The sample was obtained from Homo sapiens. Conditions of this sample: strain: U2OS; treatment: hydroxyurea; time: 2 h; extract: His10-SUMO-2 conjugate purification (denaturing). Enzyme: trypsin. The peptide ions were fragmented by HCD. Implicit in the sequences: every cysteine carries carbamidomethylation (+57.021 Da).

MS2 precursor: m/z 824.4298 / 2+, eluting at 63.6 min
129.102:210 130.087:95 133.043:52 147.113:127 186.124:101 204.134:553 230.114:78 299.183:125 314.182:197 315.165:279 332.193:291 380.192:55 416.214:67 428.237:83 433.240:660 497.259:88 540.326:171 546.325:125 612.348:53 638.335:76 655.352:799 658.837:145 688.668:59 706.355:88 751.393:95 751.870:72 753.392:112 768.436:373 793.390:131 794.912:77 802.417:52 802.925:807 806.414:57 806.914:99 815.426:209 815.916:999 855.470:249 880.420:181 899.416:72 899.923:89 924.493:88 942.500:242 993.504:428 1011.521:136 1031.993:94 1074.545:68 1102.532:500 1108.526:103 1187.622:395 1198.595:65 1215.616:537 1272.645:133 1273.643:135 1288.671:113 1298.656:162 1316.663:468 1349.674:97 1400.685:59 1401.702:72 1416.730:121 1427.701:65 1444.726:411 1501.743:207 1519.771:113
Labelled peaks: y1-H2O+ = 129.102, y1-NH3+ = 130.087, immonium C(cam) = 133.043, y1+ = 147.113, y2-H2O+ = 186.124, y2+ = 204.134, internal TQ = 230.114, b2+ = 299.183, y3-H2O+ = 314.182, y3-NH3+ = 315.165, y3+ = 332.193, y4-NH3+ = 416.214, b7++ = 428.237, y4+ = 433.240, y9++ = 497.259, b4+ = 540.326, y5+ = 546.325, b5+ = 655.352, b11++ = 658.837, y6+ = 706.355, y13++ = 753.392, b6+ = 768.436, y7+ = 793.390, parent-H2O++ = 815.426, parent-NH3++ = 815.916, b7+ = 855.470, y8+ = 880.420, b8-H2O+ = 924.493, b8+ = 942.500, y9+ = 993.504, b9+ = 1102.532, y10+ = 1108.526, a10+ = 1187.622, b10-NH3+ = 1198.595, b10+ = 1215.616, a11+ = 1288.671, b11-H2O+ = 1298.656, b11+ = 1316.663, y12+ = 1349.674, a12+ = 1416.730, b12-NH3+ = 1427.701, b12+ = 1444.726, b13+ = 1501.743
Assignment: [Carbamyl]-VRLQDLSSCITQGK (99%)
Modified residues: carbamylation on the N-terminus | Error: +2.5 ppm | Matched intensity: 81% | Protein match: Protein PML (PML, P29590) | Position in protein: 381-394 | Species: Homo sapiens | Order not shown by the fragments: L3-Q4